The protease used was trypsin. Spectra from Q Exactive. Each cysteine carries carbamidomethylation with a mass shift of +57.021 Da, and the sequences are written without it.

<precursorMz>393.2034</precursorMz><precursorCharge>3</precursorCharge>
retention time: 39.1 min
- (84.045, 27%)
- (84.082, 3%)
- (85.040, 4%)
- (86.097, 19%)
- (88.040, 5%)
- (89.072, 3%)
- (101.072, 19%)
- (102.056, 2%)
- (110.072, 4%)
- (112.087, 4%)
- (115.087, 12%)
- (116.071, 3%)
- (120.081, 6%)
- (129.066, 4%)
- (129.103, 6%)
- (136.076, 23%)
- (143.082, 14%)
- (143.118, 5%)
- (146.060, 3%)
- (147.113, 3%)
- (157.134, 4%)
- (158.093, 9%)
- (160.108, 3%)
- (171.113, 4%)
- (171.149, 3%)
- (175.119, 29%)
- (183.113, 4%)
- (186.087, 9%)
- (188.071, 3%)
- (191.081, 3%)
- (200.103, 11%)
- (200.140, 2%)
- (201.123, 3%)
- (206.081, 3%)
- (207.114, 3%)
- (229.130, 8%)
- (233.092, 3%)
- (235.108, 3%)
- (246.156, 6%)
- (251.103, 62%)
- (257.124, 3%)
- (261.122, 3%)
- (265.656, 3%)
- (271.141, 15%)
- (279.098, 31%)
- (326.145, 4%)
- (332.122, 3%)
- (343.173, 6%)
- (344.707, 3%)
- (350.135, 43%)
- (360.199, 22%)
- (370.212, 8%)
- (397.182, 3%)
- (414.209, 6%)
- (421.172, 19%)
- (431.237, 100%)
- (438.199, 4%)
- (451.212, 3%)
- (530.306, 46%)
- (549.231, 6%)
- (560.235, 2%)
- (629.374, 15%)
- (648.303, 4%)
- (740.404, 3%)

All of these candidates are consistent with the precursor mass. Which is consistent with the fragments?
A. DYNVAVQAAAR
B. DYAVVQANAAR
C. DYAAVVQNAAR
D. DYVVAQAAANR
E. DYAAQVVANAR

Option E.

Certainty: 0.99
Fragment annotation: 175.119 is y1, 246.156 is y2, 360.199 is y3, 431.237 is y4, 530.306 is y5, 265.656 is y5^2, 629.374 is y6, 279.098 is b2, 350.135 is b3, 421.172 is b4, 549.231 is b5, 648.303 is b6, 158.093 is y1-NH3, 229.130 is y2-NH3, 343.173 is y3-NH3, 414.209 is y4-NH3, 740.404 is y7-NH3, 332.122 is b3-H2O, 88.040 is a1, 251.103 is a2, 115.087 is AA-CO internal, 143.082 is AA internal, 143.118 is VA-CO internal, 171.113 is VA internal, 186.087 is AN internal, 200.103 is AQ internal, 207.114 is YA-CO internal, 235.108 is YA internal, 257.124 is ANA internal, 271.141 is AAQ internal, 370.212 is AAQV internal, 84.045 is Q-NH3 immonium, 101.072 is Q immonium, 112.087 is R-NH3 immonium, 136.076 is Y immonium